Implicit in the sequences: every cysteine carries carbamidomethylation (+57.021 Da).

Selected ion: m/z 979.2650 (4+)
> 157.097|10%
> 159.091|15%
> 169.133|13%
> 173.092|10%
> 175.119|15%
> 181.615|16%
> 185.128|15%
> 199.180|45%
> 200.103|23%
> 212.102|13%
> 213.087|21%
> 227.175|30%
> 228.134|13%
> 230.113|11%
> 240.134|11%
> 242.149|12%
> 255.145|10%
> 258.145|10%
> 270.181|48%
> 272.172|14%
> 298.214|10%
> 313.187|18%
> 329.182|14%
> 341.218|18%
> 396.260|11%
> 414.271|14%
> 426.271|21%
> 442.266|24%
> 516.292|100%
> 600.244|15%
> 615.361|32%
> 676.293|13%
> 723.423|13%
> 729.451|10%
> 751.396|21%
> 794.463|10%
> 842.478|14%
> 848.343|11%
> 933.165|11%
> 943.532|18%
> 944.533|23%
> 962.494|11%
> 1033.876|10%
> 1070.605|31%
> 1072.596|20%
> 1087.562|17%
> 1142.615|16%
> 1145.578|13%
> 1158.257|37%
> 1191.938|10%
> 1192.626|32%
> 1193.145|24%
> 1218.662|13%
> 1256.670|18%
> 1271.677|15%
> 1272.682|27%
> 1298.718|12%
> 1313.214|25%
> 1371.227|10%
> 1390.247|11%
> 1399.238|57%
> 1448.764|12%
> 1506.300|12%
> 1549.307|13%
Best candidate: GVLATPDYSNVGDLQTLNMKLRNDLDLYANVVHVR, probability 90%
Modifications: none | Mass error: +3.9 ppm | Residues whose order the peaks leave open: G1-V2, P6-D7, S9-N10, G12-D13, Q15-D24, L25-D26, L27-Y28, N30-V34
Annotation:
157.097  b2
175.119  y1
270.181  b3
313.187  internal NVV
329.182  internal TLN
341.218  b4
414.271  a5
442.266  b5
676.293  internal PDYSNV
723.423  y6
794.463  y7
933.165  y24^3+
1070.605  y9
1087.562  y28^3+
1158.257  y30^3+
1191.938  y31^3+
1256.670  y21^2+
1298.718  y11
1313.214  y22^2+
1390.247  y24-H2O^2+
1399.238  y24^2+
1448.764  y25^2+
1549.307  y27^2+

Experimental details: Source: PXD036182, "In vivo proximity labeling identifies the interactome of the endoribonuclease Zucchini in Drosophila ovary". The sample originates from Drosophila melanogaster. Sample details: material: ovary; genotype: transgenic Zucchini-TurboID; treatment: bait: Zucchini-TurboID; extract: streptavidin-enriched biotinylated peptides. Cleavage enzyme: trypsin. These are HCD spectra acquired on Orbitrap Eclipse.